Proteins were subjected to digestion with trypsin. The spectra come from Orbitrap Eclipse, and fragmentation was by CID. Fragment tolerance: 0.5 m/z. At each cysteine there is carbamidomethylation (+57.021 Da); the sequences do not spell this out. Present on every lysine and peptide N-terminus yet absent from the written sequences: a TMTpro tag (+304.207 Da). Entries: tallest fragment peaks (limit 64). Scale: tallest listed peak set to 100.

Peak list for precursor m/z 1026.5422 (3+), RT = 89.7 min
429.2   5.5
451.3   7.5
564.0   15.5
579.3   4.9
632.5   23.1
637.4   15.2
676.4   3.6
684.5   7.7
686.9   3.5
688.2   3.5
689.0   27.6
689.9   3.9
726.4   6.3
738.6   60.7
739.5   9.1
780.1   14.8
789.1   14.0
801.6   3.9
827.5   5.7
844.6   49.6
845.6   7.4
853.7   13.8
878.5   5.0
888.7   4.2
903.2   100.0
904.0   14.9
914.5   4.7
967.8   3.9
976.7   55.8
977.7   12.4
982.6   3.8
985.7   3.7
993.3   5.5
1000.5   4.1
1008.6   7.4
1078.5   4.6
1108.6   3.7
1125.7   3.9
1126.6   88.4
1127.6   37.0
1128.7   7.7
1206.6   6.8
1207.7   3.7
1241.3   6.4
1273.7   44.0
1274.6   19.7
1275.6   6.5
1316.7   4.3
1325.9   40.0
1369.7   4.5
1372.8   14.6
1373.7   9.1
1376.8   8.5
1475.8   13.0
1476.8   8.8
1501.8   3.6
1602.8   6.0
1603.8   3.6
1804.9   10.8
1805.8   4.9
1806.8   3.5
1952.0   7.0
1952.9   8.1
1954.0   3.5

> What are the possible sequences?
LTAGEACAQGLVTEVFPDSTFQK [0.99]

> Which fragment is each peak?
903.2 [b15 2+], 1126.6 [y7], 738.6 [b12 2+], 976.7 [b16 2+], 844.6 [b14-H2O 2+], 1273.7 [y8], 1127.6 [y7 iso1], 689.0 [b11 2+], 632.5 [b10 2+], 1274.6 [y8 iso1], 564.0 [y7 2+], 637.4 [y8 2+], 780.1 [b13-H2O 2+], 1372.8 [y9], 789.1 [b13 2+], 853.7 [b14 2+], 1475.8 [b12], 1804.9 [b15], 1373.7 [y9 iso1], 1476.8 [b12 iso1], 1376.8 [b11], 1952.9 [b16 iso1], 451.3 [y1], 1952.0 [b16], 1206.6 [b9], 1241.3 [b21-H2O 2+], 726.4 [y3], 1602.8 [y11], 827.5 [y4], 1805.8 [b15 iso1], 579.3 [y2], 914.5 [y5], 1078.5 [b8], 1000.5 [y15 2+], 1207.7 [b9 iso1], 1108.6 [y7-H2O], 1501.8 [y10], 1603.8 [y11 iso1], 686.9 [y9 2+]